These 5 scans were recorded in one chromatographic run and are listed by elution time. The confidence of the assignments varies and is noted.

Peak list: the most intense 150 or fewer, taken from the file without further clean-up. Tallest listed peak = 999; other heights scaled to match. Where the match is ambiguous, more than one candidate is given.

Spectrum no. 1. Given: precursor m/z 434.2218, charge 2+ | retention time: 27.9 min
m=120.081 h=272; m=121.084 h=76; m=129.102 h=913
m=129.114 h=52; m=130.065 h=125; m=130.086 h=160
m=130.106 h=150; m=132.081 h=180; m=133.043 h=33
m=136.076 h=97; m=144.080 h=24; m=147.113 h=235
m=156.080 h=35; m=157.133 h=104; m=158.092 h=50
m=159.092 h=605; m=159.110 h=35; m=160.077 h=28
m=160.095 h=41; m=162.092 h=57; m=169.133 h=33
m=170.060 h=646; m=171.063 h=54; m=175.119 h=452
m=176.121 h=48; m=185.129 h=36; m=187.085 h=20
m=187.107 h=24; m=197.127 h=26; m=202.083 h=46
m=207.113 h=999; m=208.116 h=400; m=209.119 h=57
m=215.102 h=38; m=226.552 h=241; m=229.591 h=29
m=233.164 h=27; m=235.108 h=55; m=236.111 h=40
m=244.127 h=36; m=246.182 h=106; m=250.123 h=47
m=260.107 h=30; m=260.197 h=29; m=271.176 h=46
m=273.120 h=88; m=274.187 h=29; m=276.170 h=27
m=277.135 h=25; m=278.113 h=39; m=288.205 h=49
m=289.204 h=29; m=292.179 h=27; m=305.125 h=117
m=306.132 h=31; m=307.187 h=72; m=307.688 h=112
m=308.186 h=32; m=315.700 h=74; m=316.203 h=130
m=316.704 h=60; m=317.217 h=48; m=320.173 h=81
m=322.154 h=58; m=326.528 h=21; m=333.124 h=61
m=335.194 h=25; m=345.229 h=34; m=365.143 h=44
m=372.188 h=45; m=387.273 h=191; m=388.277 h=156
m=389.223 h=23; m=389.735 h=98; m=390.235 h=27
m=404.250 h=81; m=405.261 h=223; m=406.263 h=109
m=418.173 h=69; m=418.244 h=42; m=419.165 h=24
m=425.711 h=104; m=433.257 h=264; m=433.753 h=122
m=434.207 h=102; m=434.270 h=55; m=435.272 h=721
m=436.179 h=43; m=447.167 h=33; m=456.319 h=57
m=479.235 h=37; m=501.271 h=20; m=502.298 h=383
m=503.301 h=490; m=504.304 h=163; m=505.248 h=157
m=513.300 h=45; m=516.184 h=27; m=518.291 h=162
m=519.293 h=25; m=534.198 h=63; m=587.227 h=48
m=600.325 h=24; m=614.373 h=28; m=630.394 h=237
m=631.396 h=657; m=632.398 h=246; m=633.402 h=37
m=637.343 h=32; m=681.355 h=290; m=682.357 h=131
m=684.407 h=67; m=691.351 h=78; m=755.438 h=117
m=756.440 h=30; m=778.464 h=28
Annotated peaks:
129.102	y1-H2O
130.086	y1-NH3
136.076	Imm-Y
147.113	y1
159.092	Imm-W
160.095	Imm-W isotope
246.182	y2
317.217	y3
322.154	a2
404.250	y4
425.711	precursor-NH3++
447.167	b3-NH3
501.271	y5-NH3
518.291	y5
519.293	y5 isotope
534.198	b4-NH3
681.355	y6
682.357	y6 isotope
ID: WYNSAVK
Conf.: high, 95%
Runners-up: none in contention
Matched intensity: 22%; Protein's organism: Fervidobacterium changbaicum

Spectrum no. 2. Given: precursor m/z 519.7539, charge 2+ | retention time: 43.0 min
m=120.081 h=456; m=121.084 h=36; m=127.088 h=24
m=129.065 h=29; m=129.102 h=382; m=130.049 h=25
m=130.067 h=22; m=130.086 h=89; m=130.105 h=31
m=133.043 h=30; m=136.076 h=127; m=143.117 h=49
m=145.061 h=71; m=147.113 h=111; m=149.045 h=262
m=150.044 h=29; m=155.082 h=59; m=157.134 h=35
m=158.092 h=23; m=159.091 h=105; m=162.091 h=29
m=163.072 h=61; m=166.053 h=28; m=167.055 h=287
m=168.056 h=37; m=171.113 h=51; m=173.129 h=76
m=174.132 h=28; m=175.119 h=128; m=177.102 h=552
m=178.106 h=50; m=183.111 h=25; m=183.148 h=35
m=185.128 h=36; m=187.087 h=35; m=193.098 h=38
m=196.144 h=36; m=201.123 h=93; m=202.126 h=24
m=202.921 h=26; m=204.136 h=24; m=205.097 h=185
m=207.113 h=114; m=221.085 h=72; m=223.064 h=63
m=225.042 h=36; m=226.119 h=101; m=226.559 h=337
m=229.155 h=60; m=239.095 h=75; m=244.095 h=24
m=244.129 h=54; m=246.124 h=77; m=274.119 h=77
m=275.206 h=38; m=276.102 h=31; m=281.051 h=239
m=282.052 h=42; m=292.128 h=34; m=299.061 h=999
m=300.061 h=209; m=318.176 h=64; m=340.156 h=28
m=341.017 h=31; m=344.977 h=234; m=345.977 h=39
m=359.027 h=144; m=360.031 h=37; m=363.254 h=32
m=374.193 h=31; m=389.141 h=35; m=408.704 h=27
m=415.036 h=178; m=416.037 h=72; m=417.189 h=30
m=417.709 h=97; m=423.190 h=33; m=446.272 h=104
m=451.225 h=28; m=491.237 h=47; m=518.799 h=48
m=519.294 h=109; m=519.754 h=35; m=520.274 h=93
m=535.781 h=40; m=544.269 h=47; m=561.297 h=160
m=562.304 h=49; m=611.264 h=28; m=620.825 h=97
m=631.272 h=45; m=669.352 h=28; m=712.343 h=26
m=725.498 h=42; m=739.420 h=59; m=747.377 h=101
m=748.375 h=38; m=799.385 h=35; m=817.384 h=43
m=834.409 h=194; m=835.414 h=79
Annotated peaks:
120.081	Imm-F
121.084	Imm-F isotope
129.102	y1-H2O
130.086	y1-NH3
147.113	y1
159.091	Imm-W
177.102	a2
178.106	a2 isotope
187.087	b2-H2O
204.136	y2
205.097	b2
274.119	b3-H2O
292.128	b3
318.176	y3
374.193	y6++
408.704	y7-H2O++
417.709	y7++
446.272	y4
491.237	y8++
519.754	precursor++
544.269	y5-NH3
561.297	y5
562.304	y5 isotope
747.377	y6
748.375	y6 isotope
817.384	y7-NH3
834.409	y7
835.414	y7 isotope
ID: GFSWDKNGK
Conf.: very high, 99%
Runners-up: none in contention
Matched intensity: 35%; Protein's organism: Fervidobacterium changbaicum

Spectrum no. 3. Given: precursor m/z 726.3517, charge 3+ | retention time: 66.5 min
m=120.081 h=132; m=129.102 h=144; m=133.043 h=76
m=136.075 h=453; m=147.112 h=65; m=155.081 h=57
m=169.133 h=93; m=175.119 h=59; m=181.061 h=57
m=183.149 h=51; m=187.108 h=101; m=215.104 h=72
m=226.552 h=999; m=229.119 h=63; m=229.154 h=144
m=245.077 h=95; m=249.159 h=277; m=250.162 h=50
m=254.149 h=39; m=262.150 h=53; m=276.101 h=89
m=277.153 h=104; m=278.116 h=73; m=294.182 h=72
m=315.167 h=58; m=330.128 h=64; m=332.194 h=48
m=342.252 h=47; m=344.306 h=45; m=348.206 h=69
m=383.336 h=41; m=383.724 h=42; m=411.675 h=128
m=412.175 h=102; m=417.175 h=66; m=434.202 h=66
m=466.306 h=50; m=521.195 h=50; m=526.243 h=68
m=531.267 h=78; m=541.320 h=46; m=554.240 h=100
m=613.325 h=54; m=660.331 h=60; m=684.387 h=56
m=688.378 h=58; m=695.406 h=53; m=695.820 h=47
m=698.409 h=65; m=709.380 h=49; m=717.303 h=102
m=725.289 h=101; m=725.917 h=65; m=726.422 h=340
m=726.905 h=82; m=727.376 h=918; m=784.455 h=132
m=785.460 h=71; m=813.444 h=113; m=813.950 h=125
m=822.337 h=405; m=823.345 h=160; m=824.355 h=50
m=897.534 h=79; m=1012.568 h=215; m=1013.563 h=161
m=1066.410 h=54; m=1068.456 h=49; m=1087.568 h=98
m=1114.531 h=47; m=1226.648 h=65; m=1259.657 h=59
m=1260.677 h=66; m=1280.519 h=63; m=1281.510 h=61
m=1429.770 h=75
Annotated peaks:
120.081	Imm-F
136.075	Imm-Y
169.133	b3-H2O++
330.128	DVD internal
348.206	b6-H2O++
383.724	b7-H2O++
411.675	y7++
412.175	y7++ isotope
417.175	PGFD internal
466.306	b4-H2O
521.195	y4
695.406	b6-H2O
717.303	PGFDHY internal
784.455	b7
785.460	b7 isotope
822.337	y7
823.345	y7 isotope
824.355	y7 2nd isotope
897.534	b8
1012.568	b9
1013.563	b9 isotope
1066.410	y9
1226.648	b11
1280.519	y11
ID: KLIEQTAIDVDEPGFDHYS
Conf.: high, 90%
Runners-up: none in contention
Matched intensity: 33%; Protein's organism: Fervidobacterium changbaicum

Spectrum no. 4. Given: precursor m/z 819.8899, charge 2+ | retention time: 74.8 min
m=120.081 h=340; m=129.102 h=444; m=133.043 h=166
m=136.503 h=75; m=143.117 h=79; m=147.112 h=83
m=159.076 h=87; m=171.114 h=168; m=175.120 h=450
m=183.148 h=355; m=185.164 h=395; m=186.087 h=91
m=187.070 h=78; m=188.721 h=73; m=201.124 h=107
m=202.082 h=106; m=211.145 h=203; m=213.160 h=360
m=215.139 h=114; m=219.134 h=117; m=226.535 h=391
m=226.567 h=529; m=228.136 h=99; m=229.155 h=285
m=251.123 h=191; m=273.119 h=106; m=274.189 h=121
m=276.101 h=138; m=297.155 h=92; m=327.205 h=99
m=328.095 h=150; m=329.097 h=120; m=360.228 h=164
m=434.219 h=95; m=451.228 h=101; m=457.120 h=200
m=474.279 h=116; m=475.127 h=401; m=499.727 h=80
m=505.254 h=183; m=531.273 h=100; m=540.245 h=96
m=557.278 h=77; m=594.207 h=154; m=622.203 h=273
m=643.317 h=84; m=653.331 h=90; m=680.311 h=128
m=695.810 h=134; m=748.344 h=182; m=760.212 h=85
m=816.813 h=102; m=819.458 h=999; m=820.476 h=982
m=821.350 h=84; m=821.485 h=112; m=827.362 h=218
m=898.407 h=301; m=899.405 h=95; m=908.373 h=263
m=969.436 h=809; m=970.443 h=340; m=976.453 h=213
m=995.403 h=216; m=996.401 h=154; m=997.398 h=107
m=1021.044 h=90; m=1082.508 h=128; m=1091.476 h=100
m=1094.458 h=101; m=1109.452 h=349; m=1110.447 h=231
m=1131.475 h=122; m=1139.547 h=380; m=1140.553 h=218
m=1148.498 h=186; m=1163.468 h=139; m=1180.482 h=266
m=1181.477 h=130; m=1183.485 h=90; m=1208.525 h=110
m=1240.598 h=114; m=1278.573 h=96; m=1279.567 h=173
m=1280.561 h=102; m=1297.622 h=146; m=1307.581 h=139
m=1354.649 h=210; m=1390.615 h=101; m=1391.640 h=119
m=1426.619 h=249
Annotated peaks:
120.081	Imm-F
185.164	a2
201.124	y2-H2O
213.160	b2
219.134	y2
360.228	b3
976.453	y9
1091.476	y10
1131.475	y11-NH3
1148.498	y11
1279.567	y12
1280.561	y12 isotope
1426.619	y13
ID: LVFMGDGRNNMANSL
Conf.: moderate, 80%
Runners-up: none in contention

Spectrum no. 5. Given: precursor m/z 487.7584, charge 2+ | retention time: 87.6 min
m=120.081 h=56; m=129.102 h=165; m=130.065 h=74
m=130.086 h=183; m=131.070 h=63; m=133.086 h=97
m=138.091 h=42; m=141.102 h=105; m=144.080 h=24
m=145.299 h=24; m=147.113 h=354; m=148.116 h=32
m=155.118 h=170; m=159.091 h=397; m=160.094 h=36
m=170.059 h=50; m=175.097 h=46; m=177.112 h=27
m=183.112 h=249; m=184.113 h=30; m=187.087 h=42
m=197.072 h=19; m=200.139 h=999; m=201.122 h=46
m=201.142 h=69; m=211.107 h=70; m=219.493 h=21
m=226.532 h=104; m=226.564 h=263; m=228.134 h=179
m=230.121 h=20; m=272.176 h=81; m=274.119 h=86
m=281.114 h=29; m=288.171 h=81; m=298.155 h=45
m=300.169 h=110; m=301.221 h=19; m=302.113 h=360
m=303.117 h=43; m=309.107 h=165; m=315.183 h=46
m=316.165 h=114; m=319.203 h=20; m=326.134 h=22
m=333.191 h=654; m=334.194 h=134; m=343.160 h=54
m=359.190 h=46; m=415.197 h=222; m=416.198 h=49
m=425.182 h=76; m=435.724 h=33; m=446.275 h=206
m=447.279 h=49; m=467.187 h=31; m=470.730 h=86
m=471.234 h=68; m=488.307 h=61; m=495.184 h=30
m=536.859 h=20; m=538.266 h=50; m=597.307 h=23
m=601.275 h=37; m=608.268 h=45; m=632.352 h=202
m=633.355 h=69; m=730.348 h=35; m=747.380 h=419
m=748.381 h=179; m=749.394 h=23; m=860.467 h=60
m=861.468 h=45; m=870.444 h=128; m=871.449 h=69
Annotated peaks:
129.102	y1-H2O
130.086	y1-NH3
147.113	y1
148.116	y1 isotope
159.091	Imm-W
160.094	Imm-W isotope
200.139	a2
201.142	a2 isotope
211.107	b2-NH3
228.134	b2
272.176	WL-CO internal
274.119	DW-CO internal
300.169	WL internal
302.113	DW internal
303.117	DW internal isotope
315.183	y2-H2O
316.165	y2-NH3
326.134	b3-NH3
333.191	y2
334.194	y2 isotope
343.160	b3
415.197	LDW internal
416.198	LDW internal isotope
446.275	y3
447.279	y3 isotope
601.275	DWLW internal
632.352	y4
633.355	y4 isotope
730.348	y5-NH3
747.380	y5
748.381	y5 isotope
860.467	y6
861.468	y6 isotope
ID: NLDWLWK
Conf.: very high, 99%
Runners-up: none in contention
Matched intensity: 68%; Protein's organism: Fervidobacterium changbaicum

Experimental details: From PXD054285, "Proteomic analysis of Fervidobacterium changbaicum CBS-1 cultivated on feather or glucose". The biological material was derived from Fervidobacterium changbaicum. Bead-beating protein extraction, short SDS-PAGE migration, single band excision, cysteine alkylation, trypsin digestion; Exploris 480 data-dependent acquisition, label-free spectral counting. The sample was digested using trypsin. MS instrument: Orbitrap Exploris 480.